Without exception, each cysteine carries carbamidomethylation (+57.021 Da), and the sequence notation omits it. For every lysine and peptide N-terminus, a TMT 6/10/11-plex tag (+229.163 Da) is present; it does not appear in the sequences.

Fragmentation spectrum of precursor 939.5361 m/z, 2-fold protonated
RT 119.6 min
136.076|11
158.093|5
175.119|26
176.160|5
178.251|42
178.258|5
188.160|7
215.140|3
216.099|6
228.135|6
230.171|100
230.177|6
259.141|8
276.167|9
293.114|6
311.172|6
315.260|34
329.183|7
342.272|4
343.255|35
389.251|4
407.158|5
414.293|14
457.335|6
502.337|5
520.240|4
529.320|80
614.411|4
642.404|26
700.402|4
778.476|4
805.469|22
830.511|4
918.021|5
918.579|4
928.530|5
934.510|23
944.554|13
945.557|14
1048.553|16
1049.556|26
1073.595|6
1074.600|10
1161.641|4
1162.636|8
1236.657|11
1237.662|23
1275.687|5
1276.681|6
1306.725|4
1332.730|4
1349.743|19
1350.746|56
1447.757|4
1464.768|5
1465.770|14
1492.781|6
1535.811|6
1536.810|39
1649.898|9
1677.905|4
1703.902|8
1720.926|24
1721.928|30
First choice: IADIYENLNTLITR (99%)
Chemical formula: C81[13C]4H141N20[15N]O26 | Mass error: +6.1 ppm | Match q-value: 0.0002 | From protein: DUF4317 family protein (Dhaf_2494, B8FUA8) | Organism: Desulfitobacterium hafniense | Stretches of unproven order: none
Matched peaks:
136.076 Imm-Y
158.093 y1-NH3
175.119 y1
215.140 internal TL
216.099 internal NT
228.135 internal NL
230.171 intact tag
259.141 y2-NH3
276.167 y2
293.114 internal YE
311.172 internal LNT-H2O
315.260 a1
329.183 internal LNT
343.255 b1
389.251 y3
407.158 internal YEN
414.293 b2
502.337 y4
520.240 internal IYEN
529.320 b3
614.411 a4
642.404 b4
700.402 y6-NH3
805.469 b5
830.511 y7
934.510 b6
944.554 y8
945.557 y8 iso1
1048.553 b7
1073.595 y9
1161.641 b8
1236.657 y10
1275.687 b9
1276.681 b9 iso1
1332.730 y11-NH3
1349.743 y11
1447.757 y12-NH3
1464.768 y12
1535.811 y13

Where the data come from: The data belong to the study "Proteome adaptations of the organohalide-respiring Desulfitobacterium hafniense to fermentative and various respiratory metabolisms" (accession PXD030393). The sample comes from Desulfitobacterium hafniense DCB-2. Sample details: strain: DCB-2; material: cells; extract: OFF-Gel peptide fraction; fraction: 02. Enzyme used for proteolysis: trypsin. Fragment spectra were generated by HCD and measured on Orbitrap Fusion Lumos.